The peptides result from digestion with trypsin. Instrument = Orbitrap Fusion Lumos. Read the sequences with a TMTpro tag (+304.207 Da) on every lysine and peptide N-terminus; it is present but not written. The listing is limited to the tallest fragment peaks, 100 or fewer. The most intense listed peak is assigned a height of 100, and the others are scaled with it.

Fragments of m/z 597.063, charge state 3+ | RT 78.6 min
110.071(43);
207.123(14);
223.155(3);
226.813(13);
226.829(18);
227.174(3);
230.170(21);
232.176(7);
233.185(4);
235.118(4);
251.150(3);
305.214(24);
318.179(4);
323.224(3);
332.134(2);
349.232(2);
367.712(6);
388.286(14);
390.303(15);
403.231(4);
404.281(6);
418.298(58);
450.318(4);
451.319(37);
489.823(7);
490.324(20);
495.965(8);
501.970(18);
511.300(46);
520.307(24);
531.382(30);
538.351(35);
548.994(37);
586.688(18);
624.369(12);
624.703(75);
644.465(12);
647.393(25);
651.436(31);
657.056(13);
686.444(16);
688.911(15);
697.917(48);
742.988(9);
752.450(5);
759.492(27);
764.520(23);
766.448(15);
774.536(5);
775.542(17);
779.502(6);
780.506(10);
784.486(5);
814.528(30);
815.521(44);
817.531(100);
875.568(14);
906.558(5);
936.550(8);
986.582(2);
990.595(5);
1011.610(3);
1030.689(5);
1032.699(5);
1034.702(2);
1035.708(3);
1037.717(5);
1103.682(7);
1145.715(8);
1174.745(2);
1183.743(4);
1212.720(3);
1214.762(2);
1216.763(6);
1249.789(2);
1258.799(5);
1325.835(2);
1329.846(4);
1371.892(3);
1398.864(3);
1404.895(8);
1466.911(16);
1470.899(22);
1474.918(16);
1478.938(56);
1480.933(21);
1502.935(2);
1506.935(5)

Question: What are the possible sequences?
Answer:
1) LIIDFKK, 99%

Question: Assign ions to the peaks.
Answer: cleaved tag (305.214), a1 (390.303), b1 (418.298), y1 (451.319), b2 (531.382), b3 (644.465), y6++ (686.444), b4 (759.492), b5 (906.558), y3 (1030.689), y4 (1145.715), y5 (1258.799), y6 (1371.892)

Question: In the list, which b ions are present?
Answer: b1, b2, b3, b4 and b5.

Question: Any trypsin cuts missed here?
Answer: 1, on the C-terminal side of K6.

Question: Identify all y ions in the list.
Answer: y1, y3, y4, y5 and y6.